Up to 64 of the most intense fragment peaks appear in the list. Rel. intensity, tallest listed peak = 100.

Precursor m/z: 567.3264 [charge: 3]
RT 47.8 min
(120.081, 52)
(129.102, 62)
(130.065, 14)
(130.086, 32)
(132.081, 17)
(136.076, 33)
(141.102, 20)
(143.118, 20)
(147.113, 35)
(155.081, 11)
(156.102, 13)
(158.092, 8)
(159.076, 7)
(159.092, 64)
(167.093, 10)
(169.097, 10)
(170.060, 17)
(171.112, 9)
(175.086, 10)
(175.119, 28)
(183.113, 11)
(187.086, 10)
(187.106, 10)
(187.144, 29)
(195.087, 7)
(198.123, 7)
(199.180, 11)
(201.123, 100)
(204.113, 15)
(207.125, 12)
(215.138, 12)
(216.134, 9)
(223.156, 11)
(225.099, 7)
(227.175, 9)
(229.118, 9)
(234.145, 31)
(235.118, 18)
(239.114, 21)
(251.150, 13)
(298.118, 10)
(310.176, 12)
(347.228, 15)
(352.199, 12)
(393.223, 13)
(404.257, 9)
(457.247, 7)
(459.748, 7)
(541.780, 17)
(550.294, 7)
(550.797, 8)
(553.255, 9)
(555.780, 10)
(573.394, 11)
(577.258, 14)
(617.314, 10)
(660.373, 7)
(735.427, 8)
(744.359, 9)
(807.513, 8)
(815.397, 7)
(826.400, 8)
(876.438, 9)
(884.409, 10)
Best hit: WQTHLINPHIILSK (highly likely)
Modified residues: none
Calculated mass: 1698.9570 Da
Precursor error: +0.2 ppm
Explained intensity: 31%
Cleavages seen: 6 of 13
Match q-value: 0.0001
Residues whose order the peaks leave open: W1-H4, L5-N7, P8-H9
Peak annotations:
* 129.10 = y1-H2O
* 130.09 = y1-NH3
* 147.11 = y1
* 159.09 = immonium W
* 216.13 = y2-H2O
* 234.15 = y2
* 298.12 = b2-NH3
* 347.23 = y3
* 352.20 = int(THL)
* 404.26 = y7++
* 553.26 = b4
* 555.78 = b9-NH3++
* 573.39 = y5
* 807.51 = y7
* 876.44 = b7-NH3

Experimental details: In terms of species, the sample is from Escherichia coli. Digestion protease: trypsin. MS/MS on Q Exactive, fragmentation by HCD.